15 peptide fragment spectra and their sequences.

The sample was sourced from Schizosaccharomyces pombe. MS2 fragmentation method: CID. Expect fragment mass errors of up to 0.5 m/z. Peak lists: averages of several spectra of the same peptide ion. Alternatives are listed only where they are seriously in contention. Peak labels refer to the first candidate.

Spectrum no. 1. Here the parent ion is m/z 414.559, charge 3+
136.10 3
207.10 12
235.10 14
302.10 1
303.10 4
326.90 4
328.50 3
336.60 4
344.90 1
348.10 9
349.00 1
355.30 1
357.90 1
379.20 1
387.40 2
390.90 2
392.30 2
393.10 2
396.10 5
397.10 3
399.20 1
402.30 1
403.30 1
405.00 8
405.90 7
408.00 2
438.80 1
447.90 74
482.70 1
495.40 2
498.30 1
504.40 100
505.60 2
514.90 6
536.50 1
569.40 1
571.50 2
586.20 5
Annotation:
  447.90 y8^2
  504.40 y9^2
  235.10 b2
  348.10 b3
  495.40 y9-H2O^2
  207.10 a2
  136.10 immonium Y
Peptide: AYLPVEHSVAR (firm, 99%)
Modified residues: none; Calculated monoisotopic mass: 1240.6564 Da; Protein: Putative uridine kinase C227.14 (SPAC227.14, Q9UTC5); Residues: 167-177

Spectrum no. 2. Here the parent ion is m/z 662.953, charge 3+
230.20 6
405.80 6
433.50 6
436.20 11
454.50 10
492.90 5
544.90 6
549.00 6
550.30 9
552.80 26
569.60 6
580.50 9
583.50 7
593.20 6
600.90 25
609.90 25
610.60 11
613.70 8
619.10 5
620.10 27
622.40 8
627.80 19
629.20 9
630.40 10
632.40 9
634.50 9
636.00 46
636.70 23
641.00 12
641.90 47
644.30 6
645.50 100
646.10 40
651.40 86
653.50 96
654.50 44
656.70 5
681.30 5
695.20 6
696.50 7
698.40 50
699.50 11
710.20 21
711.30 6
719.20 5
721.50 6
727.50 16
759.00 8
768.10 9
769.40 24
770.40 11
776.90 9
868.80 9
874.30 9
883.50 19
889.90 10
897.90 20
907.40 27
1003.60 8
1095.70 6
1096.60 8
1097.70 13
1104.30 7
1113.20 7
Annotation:
  436.20 y3
  583.50 y4
  698.40 y5
  769.40 y6
  883.50 y7
  492.90 y8^2
  868.80 y14^2
  580.50 b5
  727.50 b6
  1003.60 b8
  552.80 b9^2
  609.90 b10^2
  645.50 b11^2
  681.30 y5-NH3
  600.90 b10-H2O^2
  699.50 y5 isotope
  770.40 y6 isotope
Peptide: IHSQNFM[Oxidation]ETNADM[Oxidation]FNR (firm, 99%)
Modified residues: oxidation on M7 and oxidation on M13; Calculated monoisotopic mass: 1985.8360 Da; Protein: Pof6 interactor protein 1 (sip1, O42998); Residues: 588-603

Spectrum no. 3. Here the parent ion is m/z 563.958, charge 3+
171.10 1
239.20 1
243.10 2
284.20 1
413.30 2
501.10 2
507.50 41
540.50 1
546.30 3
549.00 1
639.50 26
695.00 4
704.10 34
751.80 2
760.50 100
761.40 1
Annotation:
  639.50 y11^2
  704.10 y12^2
  760.50 y13^2
  507.50 y13^3
  695.00 y12-H2O^2
Peptide: AVIEYNYNSHPIAAK (good, 90%)
Modified residues: none; Calculated monoisotopic mass: 1688.8522 Da; Protein: Cytochrome c oxidase subunit 2 (cox2, P21534); Residues: 55-69

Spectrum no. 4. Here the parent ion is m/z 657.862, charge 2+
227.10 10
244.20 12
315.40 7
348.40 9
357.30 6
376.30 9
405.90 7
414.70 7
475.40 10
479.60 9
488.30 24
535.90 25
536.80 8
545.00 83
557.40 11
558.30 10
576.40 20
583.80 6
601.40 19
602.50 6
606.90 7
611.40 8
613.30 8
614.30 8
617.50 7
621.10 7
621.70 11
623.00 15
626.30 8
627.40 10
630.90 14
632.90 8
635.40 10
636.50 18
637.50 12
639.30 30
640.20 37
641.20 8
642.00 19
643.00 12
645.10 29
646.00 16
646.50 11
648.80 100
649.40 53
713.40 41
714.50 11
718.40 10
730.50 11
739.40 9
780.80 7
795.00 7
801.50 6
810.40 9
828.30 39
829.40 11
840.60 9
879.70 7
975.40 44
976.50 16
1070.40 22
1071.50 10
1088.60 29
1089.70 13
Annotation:
  475.40 y4
  576.40 y5
  713.40 y6
  357.30 y6^2
  828.30 y7
  414.70 y7^2
  975.40 y8
  488.30 y8^2
  1088.60 y9
  545.00 y9^2
  601.40 y10^2
  227.10 b2
  739.40 b6
  840.60 b7
  810.40 y7-H2O
  405.90 y7-H2O^2
  648.80 precursor-H2O^2
  714.50 y6 isotope
  829.40 y7 isotope
  976.50 y8 isotope
  1089.70 y9 isotope
Peptide: IIIFDHTNSVR (firm, 99%)
Modified residues: none; Calculated monoisotopic mass: 1313.7092 Da; Protein: Mitochondrial import inner membrane translocase subunit tim21 (tim21, O94618); Residues: 194-204

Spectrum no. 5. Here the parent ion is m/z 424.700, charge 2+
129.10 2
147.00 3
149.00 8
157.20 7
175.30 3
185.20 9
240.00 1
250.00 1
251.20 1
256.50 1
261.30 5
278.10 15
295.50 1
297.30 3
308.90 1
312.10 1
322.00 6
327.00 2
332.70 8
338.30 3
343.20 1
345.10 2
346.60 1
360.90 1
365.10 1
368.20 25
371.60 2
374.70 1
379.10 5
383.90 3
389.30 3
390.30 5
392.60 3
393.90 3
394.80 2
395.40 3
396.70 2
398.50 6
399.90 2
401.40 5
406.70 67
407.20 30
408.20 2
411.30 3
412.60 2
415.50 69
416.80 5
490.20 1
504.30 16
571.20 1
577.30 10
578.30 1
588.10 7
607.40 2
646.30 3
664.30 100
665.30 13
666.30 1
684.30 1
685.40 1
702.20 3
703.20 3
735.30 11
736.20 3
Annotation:
  147.00 y1
  261.30 y2
  390.30 y3
  504.30 y4
  664.30 y5
  332.70 y5^2
  735.30 y6
  368.20 y6^2
  185.20 b2
  345.10 b3
  702.20 b6
  646.30 y5-H2O
  157.20 a2
  415.50 precursor-H2O^2
  665.30 y5 isotope
  736.20 y6 isotope
Peptide: IAC[Carbamidomethyl]NENK (firm, 99%)
Modified residues: carbamidomethylation on C3; Calculated monoisotopic mass: 847.3858 Da; Protein: Large ribosomal subunit protein mL57 (mrp15, Q9Y7Z7); Residues: 33-39

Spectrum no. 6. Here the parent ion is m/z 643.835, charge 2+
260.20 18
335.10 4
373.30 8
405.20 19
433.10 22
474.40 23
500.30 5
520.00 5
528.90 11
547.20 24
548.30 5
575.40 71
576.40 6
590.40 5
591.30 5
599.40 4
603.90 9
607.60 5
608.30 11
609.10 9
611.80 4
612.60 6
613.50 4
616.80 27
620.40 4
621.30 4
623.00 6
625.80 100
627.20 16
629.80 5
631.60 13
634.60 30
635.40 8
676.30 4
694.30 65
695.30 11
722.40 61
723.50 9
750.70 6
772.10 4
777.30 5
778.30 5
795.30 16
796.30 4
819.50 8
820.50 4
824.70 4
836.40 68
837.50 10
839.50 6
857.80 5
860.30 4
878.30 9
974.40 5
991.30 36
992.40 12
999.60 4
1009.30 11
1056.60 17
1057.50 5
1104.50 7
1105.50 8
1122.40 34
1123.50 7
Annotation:
  260.20 y2
  373.30 y3
  474.40 y4
  575.40 y5
  722.40 y6
  836.40 y7
  999.60 y8
  500.30 y8^2
  1056.60 y9
  528.90 y9^2
  819.50 y7-NH3
  433.10 b4-H2O
  547.20 b5-H2O
  694.30 b6-H2O
  795.30 b7-H2O
  576.40 y5 isotope
  723.50 y6 isotope
  820.50 y7-NH3 isotope
  837.50 y7 isotope
  1057.50 y9 isotope
Peptide: ETGYNFTTILK (firm, 99%)
Modified residues: none; Calculated monoisotopic mass: 1285.6554 Da; Protein: Adenylyl cyclase-associated protein (cap1, P36621); Residues: 9-19

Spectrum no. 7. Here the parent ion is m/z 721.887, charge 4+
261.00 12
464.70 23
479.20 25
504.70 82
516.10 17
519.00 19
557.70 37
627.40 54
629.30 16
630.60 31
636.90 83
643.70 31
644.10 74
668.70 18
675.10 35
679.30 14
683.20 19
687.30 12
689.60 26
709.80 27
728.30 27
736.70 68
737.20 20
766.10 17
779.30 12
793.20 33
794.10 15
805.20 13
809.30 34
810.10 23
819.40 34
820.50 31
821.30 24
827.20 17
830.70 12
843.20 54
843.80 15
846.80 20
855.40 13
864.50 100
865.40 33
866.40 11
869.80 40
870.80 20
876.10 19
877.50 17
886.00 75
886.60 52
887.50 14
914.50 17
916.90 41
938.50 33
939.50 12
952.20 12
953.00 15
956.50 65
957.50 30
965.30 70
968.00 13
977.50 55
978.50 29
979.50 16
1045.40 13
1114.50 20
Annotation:
  864.50 y7
  977.50 y8
  1114.50 y9
  843.20 y14^2
  916.90 y15^2
  965.30 y16^2
  643.70 y16^3
  689.60 y17^3
  819.40 b7
  956.50 b8
  629.30 b11^2
  736.70 b13^2
  793.20 b14^2
  886.00 b15^2
  636.90 b16^3
  809.30 b20^3
  876.10 b22^3
  938.50 b8-H2O
  865.40 y7 isotope
  957.50 b8 isotope
  978.50 y8 isotope
Peptide: IHRPSIDHPFGVDLWHLFEQLSIK (firm, 99%)
Modified residues: none; Calculated monoisotopic mass: 2883.5184 Da; Protein: Putative fatty acid elongase 1 (SPAC1B2.03c, Q9UTF7); Residues: 11-34

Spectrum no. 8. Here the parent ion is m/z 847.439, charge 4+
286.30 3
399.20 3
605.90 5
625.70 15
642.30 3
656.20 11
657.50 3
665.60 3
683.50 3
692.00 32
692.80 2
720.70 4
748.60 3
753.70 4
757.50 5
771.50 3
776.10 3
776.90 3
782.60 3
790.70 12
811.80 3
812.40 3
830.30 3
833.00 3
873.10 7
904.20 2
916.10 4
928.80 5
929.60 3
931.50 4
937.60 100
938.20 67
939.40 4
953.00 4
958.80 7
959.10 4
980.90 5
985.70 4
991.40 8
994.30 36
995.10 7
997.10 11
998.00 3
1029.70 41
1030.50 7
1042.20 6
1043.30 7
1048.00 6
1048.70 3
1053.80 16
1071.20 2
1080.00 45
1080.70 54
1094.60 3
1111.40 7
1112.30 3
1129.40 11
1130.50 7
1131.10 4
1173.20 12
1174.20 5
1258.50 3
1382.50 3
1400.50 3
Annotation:
  991.40 y8
  937.60 y16^2
  625.70 y16^3
  994.30 y17^2
  1029.70 y18^2
  1080.00 y19^2
  1173.20 y21^2
  997.10 y27^3
  1053.80 y29^3
  399.20 b4
  642.30 b6
  1129.40 b11
  1400.50 b14
  757.50 b15^2
  1111.40 b11-H2O
  1382.50 b14-H2O
  1112.30 b11-H2O isotope
  1130.50 b11 isotope
Peptide: DIGLDQETGLSVTAIPIITETLDHAHEQEIK (firm, 99%)
Modified residues: none; Calculated monoisotopic mass: 3385.7253 Da; Protein: MICOS complex subunit mic60 (mic60, O59725); Residues: 189-219

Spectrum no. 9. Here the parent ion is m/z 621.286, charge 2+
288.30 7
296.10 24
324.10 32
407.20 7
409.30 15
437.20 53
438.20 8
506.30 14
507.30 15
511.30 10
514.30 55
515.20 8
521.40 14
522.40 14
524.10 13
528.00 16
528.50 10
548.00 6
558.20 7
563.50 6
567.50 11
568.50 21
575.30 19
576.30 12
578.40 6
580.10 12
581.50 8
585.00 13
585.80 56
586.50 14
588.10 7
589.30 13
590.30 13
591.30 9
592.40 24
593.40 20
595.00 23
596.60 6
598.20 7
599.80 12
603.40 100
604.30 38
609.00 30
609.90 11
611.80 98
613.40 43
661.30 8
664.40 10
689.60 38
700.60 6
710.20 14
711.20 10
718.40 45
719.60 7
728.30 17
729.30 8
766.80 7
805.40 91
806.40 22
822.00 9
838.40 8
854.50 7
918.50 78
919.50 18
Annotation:
  288.30 y2
  514.30 y4
  661.30 y5
  718.40 y6
  805.40 y7
  918.50 y8
  324.10 b2
  437.20 b3
  524.10 b4
  728.30 b6
  506.30 b4-H2O
  710.20 b6-H2O
  296.10 a2
  409.30 a3
  611.80 precursor-H2O^2
  438.20 b3 isotope
  515.20 y4 isotope
  719.60 y6 isotope
  729.30 b6 isotope
  806.40 y7 isotope
  919.50 y8 isotope
Peptide: C[Carbamidomethyl]YLSGM[Oxidation]PELR (firm, 99%)
Modified residues: carbamidomethylation on C1 and oxidation on M6; Calculated monoisotopic mass: 1240.5580 Da; Protein: AP-1 complex subunit mu-1 (apm1, Q9HFE5); Residues: 201-210

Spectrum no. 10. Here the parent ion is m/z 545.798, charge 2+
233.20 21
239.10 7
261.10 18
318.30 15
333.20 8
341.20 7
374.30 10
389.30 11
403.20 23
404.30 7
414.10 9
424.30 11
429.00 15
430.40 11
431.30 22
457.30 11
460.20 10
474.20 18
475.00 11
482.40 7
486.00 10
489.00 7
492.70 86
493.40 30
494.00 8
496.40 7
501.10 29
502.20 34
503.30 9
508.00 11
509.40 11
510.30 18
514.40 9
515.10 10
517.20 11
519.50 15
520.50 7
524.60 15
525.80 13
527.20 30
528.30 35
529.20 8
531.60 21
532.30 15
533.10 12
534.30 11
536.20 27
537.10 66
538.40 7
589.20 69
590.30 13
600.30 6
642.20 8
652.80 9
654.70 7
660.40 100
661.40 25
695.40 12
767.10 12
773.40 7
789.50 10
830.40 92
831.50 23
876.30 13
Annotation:
  532.30 y6
  589.20 y7
  660.40 y8
  773.40 y9
  830.40 y10
  261.10 b2
  318.30 b3
  431.30 b4
  502.20 b5
  642.20 y8-H2O
  233.20 a2
  403.20 a4
  537.10 precursor-H2O^2
  503.30 b5 isotope
  590.30 y7 isotope
  661.40 y8 isotope
  831.50 y10 isotope
Peptide: FIGIAGPSGSGK (good, 90%)
Modified residues: none; Calculated monoisotopic mass: 1089.5819 Da; Protein: Uridine kinase (urk1, O74427); Residues: 23-34

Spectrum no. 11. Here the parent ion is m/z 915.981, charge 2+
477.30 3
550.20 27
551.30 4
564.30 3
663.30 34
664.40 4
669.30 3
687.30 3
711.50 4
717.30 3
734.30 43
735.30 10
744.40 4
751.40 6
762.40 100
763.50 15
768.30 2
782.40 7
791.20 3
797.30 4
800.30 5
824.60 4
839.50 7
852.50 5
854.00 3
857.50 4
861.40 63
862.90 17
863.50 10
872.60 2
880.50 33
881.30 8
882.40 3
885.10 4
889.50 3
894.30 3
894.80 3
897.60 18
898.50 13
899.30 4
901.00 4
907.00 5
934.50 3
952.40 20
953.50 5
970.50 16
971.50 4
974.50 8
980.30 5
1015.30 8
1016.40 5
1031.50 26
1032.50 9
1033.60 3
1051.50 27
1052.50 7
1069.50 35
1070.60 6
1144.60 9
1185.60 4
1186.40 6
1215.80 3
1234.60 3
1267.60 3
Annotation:
  477.30 y4
  564.30 y5
  762.40 y7
  861.40 y8
  974.50 y9
  1031.50 y10
  1144.60 y11
  880.50 y18^2
  687.30 b8
  800.30 b9
  857.50 b10
  970.50 b11
  1069.50 b12
  1267.60 b14
  744.40 y7-H2O
  669.30 b8-H2O
  782.40 b9-H2O
  952.40 b11-H2O
  1051.50 b12-H2O
  763.50 y7 isotope
  953.50 b11-H2O isotope
  971.50 b11 isotope
  1032.50 y10 isotope
  1052.50 b12-H2O isotope
  1070.60 b12 isotope
Peptide: ASIAADSALGIVPTSTSNR (firm, 99%)
Modified residues: none; Calculated monoisotopic mass: 1829.9483 Da; Protein: RNA-binding post-transcriptional regulator csx1 (csx1, O13759); Residues: 265-283

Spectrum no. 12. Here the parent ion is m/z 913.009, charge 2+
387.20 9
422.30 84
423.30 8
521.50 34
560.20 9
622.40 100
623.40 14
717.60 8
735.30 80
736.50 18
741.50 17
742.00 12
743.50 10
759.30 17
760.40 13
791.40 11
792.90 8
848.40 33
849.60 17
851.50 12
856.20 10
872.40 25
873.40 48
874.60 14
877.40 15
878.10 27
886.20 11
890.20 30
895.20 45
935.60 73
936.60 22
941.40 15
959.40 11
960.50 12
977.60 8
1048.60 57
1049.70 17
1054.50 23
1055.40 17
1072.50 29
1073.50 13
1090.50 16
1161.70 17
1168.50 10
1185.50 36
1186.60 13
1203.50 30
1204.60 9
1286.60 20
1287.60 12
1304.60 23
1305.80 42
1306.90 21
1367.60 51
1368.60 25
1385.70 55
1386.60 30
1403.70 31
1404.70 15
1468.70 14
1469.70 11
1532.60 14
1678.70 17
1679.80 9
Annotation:
  422.30 y3
  521.50 y4
  622.40 y5
  735.30 y6
  848.40 y7
  935.60 y8
  1048.60 y9
  1161.70 y10
  1305.80 y12
  1468.70 y13
  791.40 y14^2
  890.20 b8
  977.60 b9
  1090.50 b10
  1203.50 b11
  1304.60 b12
  1403.70 b13
  560.20 b5-NH3
  759.30 b7-H2O
  872.40 b8-H2O
  873.40 b8-NH3
  959.40 b9-H2O
  960.50 b9-NH3
  1072.50 b10-H2O
  1185.50 b11-H2O
  1286.60 b12-H2O
  1385.70 b13-H2O
  423.30 y3 isotope
  623.40 y5 isotope
  849.60 y7 isotope
  874.60 b8-NH3 isotope
  936.60 y8 isotope
  1049.70 y9 isotope
  1204.60 b11 isotope
  1306.90 y12 isotope
  1386.60 b13-H2O isotope
  1404.70 b13 isotope
  1469.70 y13 isotope
Peptide: ENLYGSLLSILTVFQK (firm, 99%)
Modified residues: none; Calculated monoisotopic mass: 1824.0033 Da; Protein: Nucleoporin nup186 (nup186, P78847); Residues: 1401-1416

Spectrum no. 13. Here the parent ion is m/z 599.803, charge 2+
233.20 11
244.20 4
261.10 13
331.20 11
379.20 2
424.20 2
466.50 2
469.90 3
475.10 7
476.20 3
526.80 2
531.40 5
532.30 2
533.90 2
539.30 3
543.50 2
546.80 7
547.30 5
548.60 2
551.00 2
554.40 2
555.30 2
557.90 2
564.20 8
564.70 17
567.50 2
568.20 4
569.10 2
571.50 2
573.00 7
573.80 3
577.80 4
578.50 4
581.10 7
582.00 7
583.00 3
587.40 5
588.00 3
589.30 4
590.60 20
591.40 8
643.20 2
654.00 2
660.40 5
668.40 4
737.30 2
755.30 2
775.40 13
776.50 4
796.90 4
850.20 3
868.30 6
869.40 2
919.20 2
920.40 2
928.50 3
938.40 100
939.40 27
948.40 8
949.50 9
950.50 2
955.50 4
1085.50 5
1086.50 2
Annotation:
  244.20 y2
  331.20 y3
  531.40 y5
  660.40 y6
  775.40 y7
  938.40 y8
  1085.50 y9
  261.10 b2
  424.20 b3
  539.30 b4
  668.40 b5
  755.30 b6
  868.30 b7
  955.50 b8
  737.30 b6-H2O
  233.20 a2
  590.60 precursor-H2O^2
  532.30 y5 isotope
  776.50 y7 isotope
  869.40 b7 isotope
  939.40 y8 isotope
  1086.50 y9 isotope
Peptide: IFYDESLSPK (firm, 99%)
Modified residues: none; Calculated monoisotopic mass: 1197.5918 Da; Protein: Ribosome biogenesis protein bms1 (bms1, O94653); Residues: 516-525

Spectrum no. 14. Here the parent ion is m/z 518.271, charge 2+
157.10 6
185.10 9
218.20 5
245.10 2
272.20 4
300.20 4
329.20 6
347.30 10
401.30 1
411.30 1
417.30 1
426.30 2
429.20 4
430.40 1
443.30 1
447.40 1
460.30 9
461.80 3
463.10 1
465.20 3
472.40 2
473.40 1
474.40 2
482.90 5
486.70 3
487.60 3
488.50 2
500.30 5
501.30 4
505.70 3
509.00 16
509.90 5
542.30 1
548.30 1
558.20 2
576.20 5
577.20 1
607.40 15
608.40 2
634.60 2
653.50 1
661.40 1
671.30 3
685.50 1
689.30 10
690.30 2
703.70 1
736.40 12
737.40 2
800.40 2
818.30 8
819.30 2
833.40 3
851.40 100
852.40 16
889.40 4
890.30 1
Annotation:
  218.20 y2
  347.30 y3
  460.30 y4
  607.40 y5
  736.40 y6
  851.40 y7
  482.90 y8^2
  185.10 b2
  300.20 b3
  429.20 b4
  576.20 b5
  689.30 b6
  818.30 b7
  889.40 b8
  329.20 y3-H2O
  833.40 y7-H2O
  671.30 b6-H2O
  157.10 a2
  272.20 a3
  509.00 precursor-H2O^2
  430.40 b4 isotope
  577.20 b5 isotope
  608.40 y5 isotope
  690.30 b6 isotope
  737.40 y6 isotope
  819.30 b7 isotope
  852.40 y7 isotope
  890.30 b8 isotope
Peptide: ALDEFLEAK (firm, 99%)
Modified residues: none; Calculated monoisotopic mass: 1034.5284 Da; Protein: Probable 5-methyltetrahydropteroyltriglutamate--homocysteine methyltransferase (met26, Q9UT19); Residues: 147-155

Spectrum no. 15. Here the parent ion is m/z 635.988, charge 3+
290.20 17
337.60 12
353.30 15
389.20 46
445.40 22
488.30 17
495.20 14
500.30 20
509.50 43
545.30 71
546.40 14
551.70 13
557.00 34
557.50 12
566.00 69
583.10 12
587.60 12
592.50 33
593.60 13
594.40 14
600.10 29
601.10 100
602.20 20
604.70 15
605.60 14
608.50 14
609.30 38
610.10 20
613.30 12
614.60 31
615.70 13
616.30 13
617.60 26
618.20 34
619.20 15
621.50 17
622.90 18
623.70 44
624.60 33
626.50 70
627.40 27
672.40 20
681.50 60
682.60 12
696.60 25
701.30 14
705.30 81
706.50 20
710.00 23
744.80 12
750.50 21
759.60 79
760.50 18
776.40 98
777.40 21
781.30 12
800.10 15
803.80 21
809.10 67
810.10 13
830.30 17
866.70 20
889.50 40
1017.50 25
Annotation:
  290.20 y2
  389.20 y3
  488.30 y4
  545.30 y5
  705.30 y6
  353.30 y6^2
  776.40 y7
  889.50 y8
  445.40 y8^2
  616.30 y11^2
  1017.50 b9
  509.50 b9^2
  566.00 b10^2
  681.50 b12^2
  710.00 b13^2
  759.60 b14^2
  809.10 b15^2
  866.70 b16^2
  592.50 b11-H2O^2
  750.50 b14-H2O^2
  800.10 b15-H2O^2
  546.40 y5 isotope
  777.40 y7 isotope
Peptide: ETHPPIDQVIAC[Carbamidomethyl]GVVDR (firm, 99%)
Modified residues: carbamidomethylation on C12; Calculated monoisotopic mass: 1904.9414 Da; Protein: Importin subunit alpha-2 (imp1, O94374); Residues: 108-124